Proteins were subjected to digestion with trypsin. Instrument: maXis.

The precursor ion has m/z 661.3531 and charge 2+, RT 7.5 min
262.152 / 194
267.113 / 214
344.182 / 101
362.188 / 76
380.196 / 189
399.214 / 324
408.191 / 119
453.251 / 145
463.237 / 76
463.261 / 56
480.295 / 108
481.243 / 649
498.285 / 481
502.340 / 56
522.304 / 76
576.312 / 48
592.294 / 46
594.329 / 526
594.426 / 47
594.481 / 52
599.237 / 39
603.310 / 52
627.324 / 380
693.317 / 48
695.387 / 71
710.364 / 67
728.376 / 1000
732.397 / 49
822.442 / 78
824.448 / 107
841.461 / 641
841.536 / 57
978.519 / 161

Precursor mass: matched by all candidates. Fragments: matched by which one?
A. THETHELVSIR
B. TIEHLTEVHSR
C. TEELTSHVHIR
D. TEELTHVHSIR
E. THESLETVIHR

Candidate B.

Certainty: 0.99
Fragment annotation: 262.15 [y2]; 399.21 [y3]; 498.29 [y4]; 627.32 [y5]; 728.38 [y6]; 841.46 [y7]; 978.52 [y8]; 344.18 [b3]; 481.24 [b4]; 594.33 [b5]; 695.39 [b6]; 710.36 [y6-H2O]; 463.24 [b4-H2O]; 576.31 [b5-H2O]; 453.25 [a4]; 267.11 [internal EH]; 362.19 [internal IEH-H2O]; 380.20 [internal IEH]